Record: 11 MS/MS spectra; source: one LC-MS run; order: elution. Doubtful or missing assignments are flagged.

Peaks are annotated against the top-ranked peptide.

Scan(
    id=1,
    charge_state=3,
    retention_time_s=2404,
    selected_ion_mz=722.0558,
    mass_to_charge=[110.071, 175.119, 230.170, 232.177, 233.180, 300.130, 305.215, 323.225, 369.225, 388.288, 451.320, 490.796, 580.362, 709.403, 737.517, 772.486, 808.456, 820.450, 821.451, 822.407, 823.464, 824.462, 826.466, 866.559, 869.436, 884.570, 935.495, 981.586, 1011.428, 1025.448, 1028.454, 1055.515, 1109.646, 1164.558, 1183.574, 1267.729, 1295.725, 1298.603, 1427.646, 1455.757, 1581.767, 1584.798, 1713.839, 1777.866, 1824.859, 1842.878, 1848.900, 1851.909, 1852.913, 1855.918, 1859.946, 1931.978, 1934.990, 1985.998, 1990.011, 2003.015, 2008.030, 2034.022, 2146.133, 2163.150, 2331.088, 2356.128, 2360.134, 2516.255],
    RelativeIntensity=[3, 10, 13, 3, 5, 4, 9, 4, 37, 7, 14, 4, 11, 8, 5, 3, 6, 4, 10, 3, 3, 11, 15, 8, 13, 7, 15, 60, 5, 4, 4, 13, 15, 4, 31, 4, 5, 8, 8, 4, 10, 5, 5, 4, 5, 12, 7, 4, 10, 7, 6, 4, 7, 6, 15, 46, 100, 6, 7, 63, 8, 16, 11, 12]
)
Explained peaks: 305.215 is cleaved tag; 451.320 is y1; 580.362 is y2; 709.403 is y3; 737.517 is b1; 866.559 is b2; 869.436 is y4; 981.586 is b3; 1055.515 is y5; 1109.646 is b4; 1183.574 is y6; 1267.729 is a5; 1295.725 is b5; 1298.603 is y7; 1427.646 is y8; 1455.757 is b6; 1584.798 is b7; 1713.839 is b8
Candidates:
1. (+304.21)-K(+304.21)EN(+0.98)QWC(+57.02)EEK(+304.21)	very high, 99%
Protein match: S-phase kinase-associated protein 1 (Skp1, Q6PEC4)
Residues: 155-163
Species: Rattus norvegicus
Neutral mass: 2163.146 Da

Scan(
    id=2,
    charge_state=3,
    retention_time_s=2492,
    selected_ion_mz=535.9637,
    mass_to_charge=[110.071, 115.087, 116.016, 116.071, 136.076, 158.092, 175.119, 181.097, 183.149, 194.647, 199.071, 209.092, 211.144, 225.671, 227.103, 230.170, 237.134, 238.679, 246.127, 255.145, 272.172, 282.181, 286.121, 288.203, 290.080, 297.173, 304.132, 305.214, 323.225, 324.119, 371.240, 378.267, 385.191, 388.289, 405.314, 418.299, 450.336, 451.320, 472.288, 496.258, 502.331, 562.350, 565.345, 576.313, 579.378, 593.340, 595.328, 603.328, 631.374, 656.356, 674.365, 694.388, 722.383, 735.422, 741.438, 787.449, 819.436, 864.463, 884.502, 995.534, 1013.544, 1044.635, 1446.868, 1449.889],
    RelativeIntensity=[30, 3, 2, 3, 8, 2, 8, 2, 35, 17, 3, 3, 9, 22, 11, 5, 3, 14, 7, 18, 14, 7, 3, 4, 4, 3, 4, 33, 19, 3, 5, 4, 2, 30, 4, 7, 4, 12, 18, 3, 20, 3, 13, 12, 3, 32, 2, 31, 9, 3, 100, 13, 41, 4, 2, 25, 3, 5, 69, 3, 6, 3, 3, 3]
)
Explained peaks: 158.092 is y1-17; 175.119 is y1; 183.149 is PI-28 internal; 209.092 is EP-18 internal; 211.144 is PI internal; 227.103 is EP internal; 255.145 is y2-17; 272.172 is y2; 282.181 is PIA internal; 286.121 is AMT-18 internal; 290.080 is C(+57.02)E internal; 297.173 is b2(2+); 304.132 is AMT internal; 305.214 is cleaved tag; 371.240 is y3; 405.314 is a1; 472.288 is y4; 565.345 is a2; 576.313 is b2-17; 593.340 is b2; 603.328 is y5; 656.356 is y6-18; 674.365 is y6; 694.388 is a3; 722.383 is b3; 787.449 is y7; 819.436 is b4; 884.502 is y8; 995.534 is y9-18; 1013.544 is y9
Candidates:
1. K(+304.21)C(+57.02)EPIAMTVPR	high, 90%
2. (+304.21)-KC(+57.02)EPIAMTVPR	very low, 5%
Protein match: Coronin-1A (Coro1a, Q91ZN1)
Residues: 344-354
Species: Rattus norvegicus
Neutral mass: 1604.869 Da

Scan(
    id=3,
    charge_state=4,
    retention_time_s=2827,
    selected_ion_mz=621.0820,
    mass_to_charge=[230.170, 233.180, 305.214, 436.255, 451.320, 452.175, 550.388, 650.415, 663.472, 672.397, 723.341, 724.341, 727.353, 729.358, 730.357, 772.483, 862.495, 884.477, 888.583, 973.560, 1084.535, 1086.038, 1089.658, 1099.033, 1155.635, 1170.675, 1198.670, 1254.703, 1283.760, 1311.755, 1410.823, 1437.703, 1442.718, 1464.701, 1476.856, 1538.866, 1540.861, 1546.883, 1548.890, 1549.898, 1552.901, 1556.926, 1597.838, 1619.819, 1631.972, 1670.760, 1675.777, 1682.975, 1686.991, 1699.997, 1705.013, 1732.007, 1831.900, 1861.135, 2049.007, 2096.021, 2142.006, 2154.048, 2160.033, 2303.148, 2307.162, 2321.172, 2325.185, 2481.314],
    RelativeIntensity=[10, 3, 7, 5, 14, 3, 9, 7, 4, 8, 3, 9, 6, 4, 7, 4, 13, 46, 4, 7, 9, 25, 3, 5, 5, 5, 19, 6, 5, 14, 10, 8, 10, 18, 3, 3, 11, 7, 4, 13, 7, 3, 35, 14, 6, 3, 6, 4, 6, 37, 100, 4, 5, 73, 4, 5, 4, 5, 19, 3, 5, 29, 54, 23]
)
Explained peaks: -
Candidates: unknown
Neutral mass: 2480.299 Da

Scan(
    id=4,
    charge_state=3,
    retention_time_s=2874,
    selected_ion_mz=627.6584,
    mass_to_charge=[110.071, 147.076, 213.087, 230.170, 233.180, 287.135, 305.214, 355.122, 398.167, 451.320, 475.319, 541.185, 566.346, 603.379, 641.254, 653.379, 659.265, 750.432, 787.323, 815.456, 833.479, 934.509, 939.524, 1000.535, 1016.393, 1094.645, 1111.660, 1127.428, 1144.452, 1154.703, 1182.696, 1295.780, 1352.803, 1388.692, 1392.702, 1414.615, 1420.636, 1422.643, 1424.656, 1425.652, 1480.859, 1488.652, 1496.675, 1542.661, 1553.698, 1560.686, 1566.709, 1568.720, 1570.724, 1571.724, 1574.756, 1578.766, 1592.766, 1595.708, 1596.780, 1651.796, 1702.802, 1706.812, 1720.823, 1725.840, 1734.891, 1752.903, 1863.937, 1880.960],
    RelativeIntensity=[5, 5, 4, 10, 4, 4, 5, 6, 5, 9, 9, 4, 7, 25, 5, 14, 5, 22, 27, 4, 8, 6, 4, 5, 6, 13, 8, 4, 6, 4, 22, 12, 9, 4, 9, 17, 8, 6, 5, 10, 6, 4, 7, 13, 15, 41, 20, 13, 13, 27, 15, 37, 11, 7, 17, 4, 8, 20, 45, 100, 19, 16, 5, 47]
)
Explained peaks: 147.076 is y1; 305.214 is cleaved tag; 355.122 is y3; 541.185 is y5; 787.323 is y7; 1016.393 is y9; 1094.645 is b4; 1127.428 is y10-17; 1144.452 is y10; 1734.891 is b10; 1880.960 is prec
Candidates:
1. (+304.21)-K(+304.21)QNDVFGEADQ, carrying a sodium ion in place of a proton (+21.982 Da) at an undetermined site	low, 40%
2. other	low, 60%
Neutral mass: 1879.953 Da

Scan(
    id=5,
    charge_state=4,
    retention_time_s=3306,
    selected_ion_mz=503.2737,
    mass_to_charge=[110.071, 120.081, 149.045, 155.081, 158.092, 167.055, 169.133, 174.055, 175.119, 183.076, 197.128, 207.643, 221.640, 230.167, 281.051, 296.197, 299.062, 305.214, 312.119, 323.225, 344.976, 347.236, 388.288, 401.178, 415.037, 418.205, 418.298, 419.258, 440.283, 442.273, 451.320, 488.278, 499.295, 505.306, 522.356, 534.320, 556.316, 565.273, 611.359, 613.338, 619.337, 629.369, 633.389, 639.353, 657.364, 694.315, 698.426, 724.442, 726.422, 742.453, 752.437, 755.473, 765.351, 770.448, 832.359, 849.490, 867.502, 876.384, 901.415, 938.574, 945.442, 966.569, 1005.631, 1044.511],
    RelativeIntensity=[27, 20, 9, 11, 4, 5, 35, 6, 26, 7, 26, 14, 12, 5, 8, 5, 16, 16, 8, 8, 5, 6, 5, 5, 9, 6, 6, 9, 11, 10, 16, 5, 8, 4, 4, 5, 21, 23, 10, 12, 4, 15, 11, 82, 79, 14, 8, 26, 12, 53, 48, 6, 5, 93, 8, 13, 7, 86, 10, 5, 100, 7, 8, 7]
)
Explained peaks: 110.071 is H immonium; 120.081 is F immonium; 155.081 is T(-18.01)A internal; 158.092 is y1-17; 169.133 is PV-28 internal; 175.119 is y1; 197.128 is PV internal; 221.640 is b1(2+); 296.197 is PVV internal; 305.214 is cleaved tag; 401.178 is y3-17; 418.205 is y3; 442.273 is b1; 499.295 is b2; 556.316 is b3; 565.273 is y4; 629.369 is a4; 639.353 is b4-18; 657.364 is b4; 694.315 is y5; 742.453 is a5; 752.437 is b5-18; 765.351 is y6; 770.448 is b5; 849.490 is b6-18; 867.502 is b6; 938.574 is a7; 945.442 is y8; 966.569 is b7; 1044.511 is y9
Candidates:
1. (+304.21)-HGGTIPVVPT(-18.01)AEFQDR	high, 85%
2. other	very low, 15%
Protein match: Glutamate dehydrogenase 1, mitochondrial (Glud1, P10860)
Residues: 481-496
Species: Rattus norvegicus
Neutral mass: 2009.066 Da

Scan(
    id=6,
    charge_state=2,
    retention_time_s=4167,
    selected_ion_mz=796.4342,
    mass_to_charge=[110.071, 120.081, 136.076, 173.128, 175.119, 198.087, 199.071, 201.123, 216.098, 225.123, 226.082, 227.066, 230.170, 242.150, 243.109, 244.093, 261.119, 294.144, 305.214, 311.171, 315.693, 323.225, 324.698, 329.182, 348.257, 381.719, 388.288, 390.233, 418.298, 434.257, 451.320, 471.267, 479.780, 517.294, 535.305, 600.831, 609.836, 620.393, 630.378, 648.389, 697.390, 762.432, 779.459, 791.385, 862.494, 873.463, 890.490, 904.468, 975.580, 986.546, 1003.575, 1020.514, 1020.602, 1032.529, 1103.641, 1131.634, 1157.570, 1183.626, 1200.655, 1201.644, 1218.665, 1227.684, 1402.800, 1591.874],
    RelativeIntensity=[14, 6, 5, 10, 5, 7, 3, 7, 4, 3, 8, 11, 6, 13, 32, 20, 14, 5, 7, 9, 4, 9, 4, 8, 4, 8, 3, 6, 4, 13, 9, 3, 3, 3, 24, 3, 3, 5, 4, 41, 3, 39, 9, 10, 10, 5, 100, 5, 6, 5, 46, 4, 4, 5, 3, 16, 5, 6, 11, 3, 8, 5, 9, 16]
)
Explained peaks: 173.128 is SL-28 internal; 198.087 is QS-18 internal; 201.123 is SL internal; 216.098 is QS internal; 242.150 is QL internal; 243.109 is y2-18; 244.093 is y2-17; 261.119 is y2; 305.214 is cleaved tag; 311.171 is TLN-18 internal; 329.182 is TLN internal; 434.257 is b1; 517.294 is b2-18; 535.305 is b2; 620.393 is a3; 630.378 is b3-18; 648.389 is b3; 762.432 is b4; 862.494 is a5; 873.463 is b5-17; 890.490 is b5; 975.580 is a6; 986.546 is b6-17; 1003.575 is b6; 1103.641 is a7; 1131.634 is b7; 1200.655 is b8-18; 1201.644 is b8-17; 1218.665 is b8
Candidates:
1. (+304.21)-ETLNQLQSLQN	very high, 99%
Protein match: N-terminal EF-hand calcium-binding protein 1 (Necab1, Q9ESB5)
Residues: 138-148
Species: Rattus norvegicus
Neutral mass: 1590.854 Da
Peptide ends: one end was not made by the enzyme

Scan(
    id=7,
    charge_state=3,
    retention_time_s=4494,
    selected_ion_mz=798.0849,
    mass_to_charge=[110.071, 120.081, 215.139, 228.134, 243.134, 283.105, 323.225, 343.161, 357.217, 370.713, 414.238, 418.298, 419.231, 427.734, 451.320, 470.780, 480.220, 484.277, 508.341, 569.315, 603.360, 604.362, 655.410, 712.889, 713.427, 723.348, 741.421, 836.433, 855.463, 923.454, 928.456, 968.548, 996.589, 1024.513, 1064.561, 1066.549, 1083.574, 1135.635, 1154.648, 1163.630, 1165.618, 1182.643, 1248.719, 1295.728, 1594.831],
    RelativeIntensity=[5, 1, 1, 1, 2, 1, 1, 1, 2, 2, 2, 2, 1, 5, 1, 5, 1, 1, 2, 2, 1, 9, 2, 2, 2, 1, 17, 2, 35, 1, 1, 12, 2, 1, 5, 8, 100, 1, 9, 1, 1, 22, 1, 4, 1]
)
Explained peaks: 120.081 is F immonium; 451.320 is y1; 508.341 is y2; 655.410 is y3; 723.348 is b4; 836.433 is b5; 996.589 is y6; 1024.513 is b7
Candidates:
1. (+304.21)-ESDSLSTQDQPMLFGK(+304.21) picked at isotope +1	high, 90%
Protein match: A-kinase anchoring protein 9 (Akap9, A0A0G2K548)
Residues: 2232-2247
Species: Rattus norvegicus
Neutral mass: 2391.233 Da (M+1 peak)

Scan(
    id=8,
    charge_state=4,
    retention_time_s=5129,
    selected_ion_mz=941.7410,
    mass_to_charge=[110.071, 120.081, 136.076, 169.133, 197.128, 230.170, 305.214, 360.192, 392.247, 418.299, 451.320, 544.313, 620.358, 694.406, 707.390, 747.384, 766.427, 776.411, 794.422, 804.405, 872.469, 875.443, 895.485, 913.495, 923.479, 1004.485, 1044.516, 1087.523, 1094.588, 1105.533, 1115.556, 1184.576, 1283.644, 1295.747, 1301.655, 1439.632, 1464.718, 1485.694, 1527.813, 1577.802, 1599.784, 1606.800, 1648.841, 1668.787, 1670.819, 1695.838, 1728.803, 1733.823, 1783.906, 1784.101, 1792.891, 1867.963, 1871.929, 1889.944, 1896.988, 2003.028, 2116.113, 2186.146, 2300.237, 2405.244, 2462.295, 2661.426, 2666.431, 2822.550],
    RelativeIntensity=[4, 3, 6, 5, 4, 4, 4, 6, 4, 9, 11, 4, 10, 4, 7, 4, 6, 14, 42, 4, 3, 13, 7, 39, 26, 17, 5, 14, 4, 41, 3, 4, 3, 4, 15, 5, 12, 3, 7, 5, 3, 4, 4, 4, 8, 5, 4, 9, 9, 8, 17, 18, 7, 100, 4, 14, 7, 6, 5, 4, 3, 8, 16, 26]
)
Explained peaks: 110.071 is H immonium; 120.081 is F immonium; 136.076 is Y immonium; 169.133 is PV-28 internal; 197.128 is PV internal; 305.214 is cleaved tag; 360.192 is PVY internal; 392.247 is b1; 451.320 is y1; 544.313 is PVYLA internal; 694.406 is y3; 747.384 is b4; 776.411 is a5; 804.405 is b5; 875.443 is b6; 1004.485 is b7; 1087.523 is b8-18; 1105.533 is b8; 1184.576 is b9-18; 1283.644 is b10-18; 1301.655 is b10; 1464.718 is b11; 1577.802 is b12; 1648.841 is b13; 1695.838 is y13; 1792.891 is y14; 1871.929 is y15-18; 1889.944 is y15; 2003.028 is y16; 2116.113 is y17; 2300.237 is y19
Candidates:
1. (+304.21)-SPEEGAETPVYLALLPPGAEGPHGQFVQDK(+304.21) plus a sodium ion in place of a proton (+21.982 Da), site not determined	high, 90%
Neutral mass: 3762.935 Da

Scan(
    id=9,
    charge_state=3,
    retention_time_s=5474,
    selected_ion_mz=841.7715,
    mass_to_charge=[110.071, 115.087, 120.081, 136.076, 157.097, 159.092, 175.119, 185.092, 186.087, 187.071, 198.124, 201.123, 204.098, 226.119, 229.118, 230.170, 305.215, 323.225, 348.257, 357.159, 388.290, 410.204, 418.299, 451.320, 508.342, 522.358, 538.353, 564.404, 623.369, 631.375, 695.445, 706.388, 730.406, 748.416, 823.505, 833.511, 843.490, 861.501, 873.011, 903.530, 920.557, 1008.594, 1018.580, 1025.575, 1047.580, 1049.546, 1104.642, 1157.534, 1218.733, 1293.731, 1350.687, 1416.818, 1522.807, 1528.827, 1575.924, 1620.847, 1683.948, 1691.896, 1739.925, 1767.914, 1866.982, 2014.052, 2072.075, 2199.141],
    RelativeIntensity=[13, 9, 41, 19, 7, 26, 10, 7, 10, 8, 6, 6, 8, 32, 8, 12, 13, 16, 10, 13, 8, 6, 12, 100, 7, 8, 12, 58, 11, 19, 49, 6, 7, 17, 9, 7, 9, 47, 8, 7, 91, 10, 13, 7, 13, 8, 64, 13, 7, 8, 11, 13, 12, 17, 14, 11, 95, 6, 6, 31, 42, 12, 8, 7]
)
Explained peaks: 201.123 is a2; 229.118 is b2; 305.215 is cleaved tag; 357.159 is PQM internal; 410.204 is PSPQ internal; 451.320 is y1; 564.404 is y2; 695.445 is y3; 823.505 is y4; 903.530 is y5-17; 920.557 is y5; 1104.642 is y7; 1157.534 is b12-18
Candidates:
1. LDLSSVSGEDATMLPSPQMLK(+304.21)	high, 90%
Protein match: Phosphoinositide phospholipase C (Plch2, A0A8I6GLE1)
Residues: 586-606
Species: Rattus norvegicus
Neutral mass: 2522.293 Da

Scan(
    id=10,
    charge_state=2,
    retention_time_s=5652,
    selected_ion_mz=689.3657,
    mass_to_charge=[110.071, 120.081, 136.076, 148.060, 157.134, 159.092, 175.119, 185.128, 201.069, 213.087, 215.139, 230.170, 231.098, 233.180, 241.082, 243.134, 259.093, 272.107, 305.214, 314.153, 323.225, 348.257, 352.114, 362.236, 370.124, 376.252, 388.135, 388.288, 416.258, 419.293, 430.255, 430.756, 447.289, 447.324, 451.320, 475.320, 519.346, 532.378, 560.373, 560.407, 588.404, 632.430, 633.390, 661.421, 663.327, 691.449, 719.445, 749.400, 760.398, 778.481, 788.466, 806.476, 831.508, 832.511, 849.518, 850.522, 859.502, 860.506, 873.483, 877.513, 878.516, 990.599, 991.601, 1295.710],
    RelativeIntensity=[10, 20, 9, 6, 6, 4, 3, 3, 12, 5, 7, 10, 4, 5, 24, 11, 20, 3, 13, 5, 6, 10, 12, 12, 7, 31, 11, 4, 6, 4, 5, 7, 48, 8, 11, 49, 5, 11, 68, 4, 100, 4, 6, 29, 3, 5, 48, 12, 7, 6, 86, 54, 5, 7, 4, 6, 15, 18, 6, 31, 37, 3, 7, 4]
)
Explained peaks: 148.060 is y1; 157.134 is AL-28 internal; 185.128 is AL internal; 215.139 is LE-28 internal; 241.082 is y2-18; 243.134 is LE internal; 259.093 is y2; 305.214 is cleaved tag; 362.236 is b1; 370.124 is y3-18; 388.135 is y3; 447.324 is a2; 475.320 is b2; 560.407 is a3; 588.404 is b3; 691.449 is a4; 719.445 is b4; 778.481 is a5; 788.466 is b5-18; 806.476 is b5; 849.518 is a6; 859.502 is b6-18; 877.513 is b6; 990.599 is b7
Candidates:
1. (+304.21)-GILMSALEE(-18.01)E	high, 85%
2. (+304.21)-GILMSALEEE(-18.01)	very low, 5%
Protein match: Phosphatidate cytidylyltransferase 2 (Cds2, Q91XU8)
Residues: 434-443
Species: Rattus norvegicus
Neutral mass: 1376.717 Da

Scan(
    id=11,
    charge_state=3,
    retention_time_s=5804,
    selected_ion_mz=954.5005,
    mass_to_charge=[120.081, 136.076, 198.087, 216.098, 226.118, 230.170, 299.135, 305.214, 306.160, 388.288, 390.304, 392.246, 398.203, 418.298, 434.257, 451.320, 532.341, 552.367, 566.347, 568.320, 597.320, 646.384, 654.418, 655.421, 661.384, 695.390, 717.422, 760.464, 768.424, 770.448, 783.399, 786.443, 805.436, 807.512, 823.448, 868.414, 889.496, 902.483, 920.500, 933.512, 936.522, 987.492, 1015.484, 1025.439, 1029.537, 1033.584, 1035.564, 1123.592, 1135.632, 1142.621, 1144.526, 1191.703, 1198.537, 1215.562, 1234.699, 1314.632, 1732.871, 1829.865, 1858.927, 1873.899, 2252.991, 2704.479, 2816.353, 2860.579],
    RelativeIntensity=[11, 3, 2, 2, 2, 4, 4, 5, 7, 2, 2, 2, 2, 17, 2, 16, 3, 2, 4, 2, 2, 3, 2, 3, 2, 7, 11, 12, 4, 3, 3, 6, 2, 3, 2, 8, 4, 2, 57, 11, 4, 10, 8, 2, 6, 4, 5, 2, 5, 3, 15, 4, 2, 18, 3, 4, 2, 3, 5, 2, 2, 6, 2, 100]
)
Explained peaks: 120.081 is F immonium; 198.087 is TN-18 internal; 216.098 is TN internal; 226.118 is PQ internal; 305.214 is cleaved tag; 390.304 is a1; 418.298 is b1; 451.320 is y1; 532.341 is b2; 566.347 is y2; 646.384 is b3; 695.390 is y3; 717.422 is b4; 805.436 is y4-18; 823.448 is y4; 868.414 is b5; 902.483 is y5-18; 920.500 is y5; 987.492 is a6; 1015.484 is b6; 1033.584 is y6; 1144.526 is b7; 1198.537 is b8-17; 1215.562 is b8; 1314.632 is b9
Candidates:
1. (+304.21)-INNAC(+47.98)FEAVVVTNTIPQEDK(+304.21)	high, 90%
Neutral mass: 2860.480 Da

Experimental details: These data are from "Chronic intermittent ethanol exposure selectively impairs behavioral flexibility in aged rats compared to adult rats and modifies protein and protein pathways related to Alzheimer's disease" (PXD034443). Sample organism: Rattus norvegicus. Recorded for this sample: material: hippocampus; time: young adult (8 weeks old at start); tmt mix: ethanol gavage and water gavage rats; fraction: 22. Proteins were digested with trypsin. Note that the instrument was Q Exactive HF.